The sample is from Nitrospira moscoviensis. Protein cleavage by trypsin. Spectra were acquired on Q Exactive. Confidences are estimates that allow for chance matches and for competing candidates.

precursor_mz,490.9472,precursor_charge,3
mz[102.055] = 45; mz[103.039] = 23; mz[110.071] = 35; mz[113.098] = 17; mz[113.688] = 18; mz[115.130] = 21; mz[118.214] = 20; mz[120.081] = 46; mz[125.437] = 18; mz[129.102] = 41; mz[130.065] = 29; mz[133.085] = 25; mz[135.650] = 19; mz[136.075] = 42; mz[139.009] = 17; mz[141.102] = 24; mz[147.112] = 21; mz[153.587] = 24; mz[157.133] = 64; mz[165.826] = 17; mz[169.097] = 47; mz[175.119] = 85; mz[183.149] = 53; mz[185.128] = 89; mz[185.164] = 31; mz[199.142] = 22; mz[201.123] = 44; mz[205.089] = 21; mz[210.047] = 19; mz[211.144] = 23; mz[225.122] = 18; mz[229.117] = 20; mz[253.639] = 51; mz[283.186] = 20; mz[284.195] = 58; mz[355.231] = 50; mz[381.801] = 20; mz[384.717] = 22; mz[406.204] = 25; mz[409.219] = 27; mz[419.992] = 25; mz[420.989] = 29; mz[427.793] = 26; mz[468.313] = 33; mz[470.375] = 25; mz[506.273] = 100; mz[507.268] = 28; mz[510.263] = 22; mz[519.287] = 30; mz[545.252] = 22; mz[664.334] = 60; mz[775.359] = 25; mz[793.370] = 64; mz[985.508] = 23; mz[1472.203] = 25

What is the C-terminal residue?
That is arginine (R).

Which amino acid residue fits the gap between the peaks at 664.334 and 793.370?
Delta = 129.036; match: glutamate (E) (residue mass 129.043).

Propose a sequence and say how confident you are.
LAVIAPIEGTPAYR
Est. probability: 0.99
Could also be: n/a

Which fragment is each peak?
175.119 [y1], 409.219 [y3], 506.273 [y4], 253.639 [y4^2+], 664.334 [y6], 793.370 [y7], 185.128 [b2], 284.195 [b3], 468.313 [b5], 775.359 [y7-H2O], 985.508 [y9-H2O], 157.133 [a2], 355.231 [int(AVIA)], 102.055 [E immonium], 136.075 [Y immonium]

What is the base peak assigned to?
Ion: y4. m/z: 506.273. Corresponds to the last 4 residues (PAYR), charge 1+.

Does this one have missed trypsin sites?
Zero.

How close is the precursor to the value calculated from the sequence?
Theory gives m/z 490.9487; the error is then -3.0 ppm.

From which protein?
Carboxy-terminal-processing protease (ctpA, A0A0K2GG72), residues 115 to 128.